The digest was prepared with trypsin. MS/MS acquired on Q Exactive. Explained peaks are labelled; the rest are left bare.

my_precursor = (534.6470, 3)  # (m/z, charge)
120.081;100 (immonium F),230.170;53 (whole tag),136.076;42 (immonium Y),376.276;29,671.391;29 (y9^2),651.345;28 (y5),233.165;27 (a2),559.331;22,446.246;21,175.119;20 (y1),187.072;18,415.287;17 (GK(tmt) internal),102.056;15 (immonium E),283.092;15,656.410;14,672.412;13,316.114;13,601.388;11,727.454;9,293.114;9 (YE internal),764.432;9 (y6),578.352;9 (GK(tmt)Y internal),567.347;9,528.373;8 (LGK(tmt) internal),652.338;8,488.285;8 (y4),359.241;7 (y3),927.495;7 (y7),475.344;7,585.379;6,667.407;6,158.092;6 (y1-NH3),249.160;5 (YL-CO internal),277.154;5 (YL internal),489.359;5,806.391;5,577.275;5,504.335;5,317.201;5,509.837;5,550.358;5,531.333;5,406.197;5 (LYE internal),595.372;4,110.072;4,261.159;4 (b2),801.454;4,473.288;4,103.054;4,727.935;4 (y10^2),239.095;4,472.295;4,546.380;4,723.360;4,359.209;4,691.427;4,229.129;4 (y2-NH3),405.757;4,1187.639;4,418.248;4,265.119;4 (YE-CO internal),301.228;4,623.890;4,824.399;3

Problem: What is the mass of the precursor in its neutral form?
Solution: 1600.919 Da, the result of (m/z minus 1.00728) times 3.

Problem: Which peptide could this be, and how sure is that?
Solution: FLGK(tmt)YLYEIAR (almost certain, 99%)

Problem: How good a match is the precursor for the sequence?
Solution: From the calculated m/z, 534.6466, an error of +0.7 ppm follows.

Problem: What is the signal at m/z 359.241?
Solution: The peak at m/z 359.241 is y3: the last 3 residues (IAR), charge 1+.